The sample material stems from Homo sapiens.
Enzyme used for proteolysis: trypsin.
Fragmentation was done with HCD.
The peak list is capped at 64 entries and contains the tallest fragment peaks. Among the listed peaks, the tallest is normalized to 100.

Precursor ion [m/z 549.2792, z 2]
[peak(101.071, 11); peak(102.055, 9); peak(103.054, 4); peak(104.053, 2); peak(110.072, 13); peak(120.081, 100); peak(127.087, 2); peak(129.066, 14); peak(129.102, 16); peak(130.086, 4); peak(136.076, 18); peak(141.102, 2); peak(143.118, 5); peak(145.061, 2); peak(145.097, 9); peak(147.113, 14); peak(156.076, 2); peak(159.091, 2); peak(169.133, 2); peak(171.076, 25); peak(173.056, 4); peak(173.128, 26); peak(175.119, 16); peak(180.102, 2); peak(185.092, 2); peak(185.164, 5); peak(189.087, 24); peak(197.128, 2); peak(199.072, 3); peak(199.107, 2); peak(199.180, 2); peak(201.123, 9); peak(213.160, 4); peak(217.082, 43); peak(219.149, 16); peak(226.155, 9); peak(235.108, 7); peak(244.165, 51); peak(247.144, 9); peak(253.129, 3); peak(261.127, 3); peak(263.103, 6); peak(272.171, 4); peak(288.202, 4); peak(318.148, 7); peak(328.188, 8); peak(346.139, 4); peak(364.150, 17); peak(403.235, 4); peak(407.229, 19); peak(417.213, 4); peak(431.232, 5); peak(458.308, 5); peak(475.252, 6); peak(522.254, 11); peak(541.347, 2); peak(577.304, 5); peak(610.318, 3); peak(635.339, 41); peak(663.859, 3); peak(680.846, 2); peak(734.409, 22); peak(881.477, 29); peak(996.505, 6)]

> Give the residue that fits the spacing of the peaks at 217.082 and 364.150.
Measured gap 147.068 versus residue mass 147.068: a match to phenylalanine (F).

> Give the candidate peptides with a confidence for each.
* TDFVLDYPK | 0.99

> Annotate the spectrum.
147.113: y1 | 244.165: y2 | 407.229: y3 | 522.254: y4 | 635.339: y5 | 734.409: y6 | 881.477: y7 | 996.505: y8 | 217.082: b2 | 364.150: b3 | 129.102: y1-H2O | 130.086: y1-NH3 | 226.155: y2-H2O | 199.072: b2-H2O | 346.139: b3-H2O | 189.087: a2 | 185.164: internal VL-CO | 213.160: internal VL | 219.149: internal FV-CO | 235.108: internal DF-CO | 247.144: internal FV | 263.103: internal DF | 328.188: internal VLD | 475.252: internal DFVL | 120.081: imm. F | 136.076: imm. Y

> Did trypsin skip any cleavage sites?
None.

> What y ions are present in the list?
y1, y2, y3, y4, y5, y6, y7 and y8.

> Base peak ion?
For m/z 120.081, the assignment is imm. F: the immonium ion of phenylalanine.

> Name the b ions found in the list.
b2 and b3.